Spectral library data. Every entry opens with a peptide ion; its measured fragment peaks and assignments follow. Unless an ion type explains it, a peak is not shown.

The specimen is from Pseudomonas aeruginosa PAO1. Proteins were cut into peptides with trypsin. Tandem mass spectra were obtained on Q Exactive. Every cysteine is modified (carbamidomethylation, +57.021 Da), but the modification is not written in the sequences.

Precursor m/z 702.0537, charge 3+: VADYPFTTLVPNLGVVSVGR
BEGIN PEAKS
171.113;0.155 (b2)
175.118;0.159 (y1)
212.103;0.422 (int(PN))
286.140;0.305 (b3)
325.188;0.120 (int(PNL))
418.242;0.117 (y4)
499.292;0.235 (y10++)
517.312;0.626 (y5)
616.376;0.271 (y6)
673.398;0.809 (y7)
786.482;0.332 (y8)
900.519;0.320 (y9)
997.579;1.000 (y10)
END PEAKS
Conf.: high

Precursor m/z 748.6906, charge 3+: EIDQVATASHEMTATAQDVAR
BEGIN PEAKS
175.119;0.347 (y1)
215.138;1.000 (a2)
225.123;0.244 (b2-H2O)
243.134;0.159 (b2)
357.177;0.268 (int(IDQ))
468.214;0.303 (b4-H2O)
588.312;0.244 (y5)
665.311;0.234 (y12++)
665.812;0.298 (y12++ 13C)
760.399;0.239 (y7)
830.389;0.258 (y16++)
830.891;0.306 (y16++ 13C)
831.416;0.751 (y8)
932.491;0.292 (y9)
1001.473;0.219 (y19++)
1063.521;0.826 (y10)
1192.571;0.336 (y11)
END PEAKS
Conf.: high

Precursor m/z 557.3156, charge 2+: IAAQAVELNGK
BEGIN PEAKS
157.133;0.856 (a2)
171.112;0.380 (int(AV))
185.128;1.000 (b2)
200.103;0.385 (int(AQ))
204.134;0.102 (y2)
256.165;0.105 (b3)
271.140;0.306 (int(AAQ))
301.151;0.107 (y3-NH3)
318.176;0.447 (y3)
384.225;0.117 (b4)
420.735;0.097 (y8-H2O++)
431.259;0.354 (y4)
560.300;0.398 (y5)
659.370;0.422 (y6)
730.409;0.737 (y7)
841.441;0.311 (y8-NH3)
858.480;0.114 (y8)
929.493;0.312 (y9)
1000.542;0.158 (y10)
END PEAKS
Conf.: high

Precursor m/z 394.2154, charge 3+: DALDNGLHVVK
BEGIN PEAKS
157.133;0.198 (int(AL-CO))
159.076;1.000 (a2)
169.061;0.036 (b2-H2O)
185.128;0.054 (int(AL))
187.071;0.265 (b2)
201.123;0.122 (int(LD-CO))
209.139;0.092 (int(HV-CO))
229.117;0.110 (int(LD))
230.077;0.096 (int(DN))
237.136;0.159 (int(HV))
241.657;0.040 (y4++)
246.180;0.149 (y2)
287.098;0.078 (int(DNG))
308.171;0.130 (int(GLH))
326.710;0.051 (y6++)
336.202;0.066 (int(HVV))
345.249;0.106 (y3)
350.218;0.038 (int(LHV))
375.217;0.053 (y7-NH3++)
383.732;0.038 (y7++)
407.239;0.115 (int(GLHV))
422.213;0.076 (int(NGLH))
432.733;0.065 (y8-NH3++)
441.244;0.071 (y8++)
482.308;0.216 (y4)
595.393;0.046 (y5)
652.414;0.188 (y6)
766.454;0.144 (y7)
864.451;0.049 (y8-NH3)
881.481;0.171 (y8)
END PEAKS
Conf.: high